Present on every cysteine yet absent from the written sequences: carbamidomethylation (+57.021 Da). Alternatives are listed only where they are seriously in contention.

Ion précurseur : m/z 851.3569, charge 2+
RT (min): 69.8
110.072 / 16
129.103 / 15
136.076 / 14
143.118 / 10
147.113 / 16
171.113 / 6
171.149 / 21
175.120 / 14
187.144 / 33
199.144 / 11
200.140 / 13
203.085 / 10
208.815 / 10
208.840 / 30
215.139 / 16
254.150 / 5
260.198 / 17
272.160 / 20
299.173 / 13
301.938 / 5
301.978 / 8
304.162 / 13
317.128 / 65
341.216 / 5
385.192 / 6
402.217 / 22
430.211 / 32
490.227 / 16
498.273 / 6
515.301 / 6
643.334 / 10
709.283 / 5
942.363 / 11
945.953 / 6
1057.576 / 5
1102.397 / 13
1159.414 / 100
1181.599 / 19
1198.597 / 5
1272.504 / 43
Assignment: MANLLGCCYEGEER (confidence 99%)
Taxon: Arabidopsis thaliana
Measured neutral mass: 1700.699 Da
Stretches of unproven order: M1-A2, C8-E10, G11-E12
What each peak is:
y1	175.12
y2	304.16
y4	490.23
y7	942.36
y8	1102.40
y9	1159.41
y10	1272.50
b2	203.09
b3	317.13
b4	430.21
a4	402.22
internal LG-CO	143.12
internal LG	171.11
internal ANL	299.17
internal NLL	341.22
immonium Y	136.08

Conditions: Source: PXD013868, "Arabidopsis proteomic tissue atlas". Organism: Arabidopsis thaliana. Sample details: strain: Columbia-0; genotype: wild type. Proteins were digested with trypsin. Run on Q Exactive HF, fragmented with HCD.